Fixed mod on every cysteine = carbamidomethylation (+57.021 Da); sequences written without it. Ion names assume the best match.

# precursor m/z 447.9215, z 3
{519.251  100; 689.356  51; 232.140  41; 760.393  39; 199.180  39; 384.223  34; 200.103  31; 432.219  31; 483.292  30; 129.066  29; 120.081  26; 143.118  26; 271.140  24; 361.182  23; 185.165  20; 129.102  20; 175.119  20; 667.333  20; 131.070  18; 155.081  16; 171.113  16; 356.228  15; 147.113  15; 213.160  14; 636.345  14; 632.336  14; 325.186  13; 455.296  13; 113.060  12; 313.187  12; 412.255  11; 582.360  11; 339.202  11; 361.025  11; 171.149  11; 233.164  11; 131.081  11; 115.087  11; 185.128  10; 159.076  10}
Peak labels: 175.12 (y1); 232.14 (y2); 361.18 (y3); 432.22 (y4); 519.25 (y5); 632.34 (y6); 689.36 (y7); 760.39 (y8); 129.07 (b2); 200.10 (b3); 271.14 (b4); 384.22 (b5); 483.29 (b6); 582.36 (b7); 356.23 (a5); 455.30 (a6); 131.08 (int. SA-CO); 143.12 (int. VA-CO); 159.08 (int. SA); 171.11 (int. VA); 185.13 (int. AL); 185.17 (int. LV-CO); 213.16 (int. LV); 313.19 (int. GAAL)
Plausible peptides:
  AGAALVVAGLSAEGR (99%)
Theoretical neutral mass: 1340.7412 Da | Error: +1.1 ppm | Share of listed intensity explained: 71% | Protein: UDP-N-acetylglucosamine 1-carboxyvinyltransferase (murA, B5Y8H0) | Position in protein: 372-386 | Neutral mass: 1340.743 Da | Order not fixed by the main ion series: A1-G2

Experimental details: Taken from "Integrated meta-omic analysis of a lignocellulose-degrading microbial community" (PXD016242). Sample conditions: organism: SEM1b microbial consortium (Ruminiclostridium thermocellum, Coprothermobacter proteolyticus, Methanothermobacter thermautotrophicus and others); material: cells from culture; medium: spruce cellulose medium; time: 13 h. Proteins were digested with trypsin. The instrument in this experiment was Q Exactive; ions were fragmented by HCD.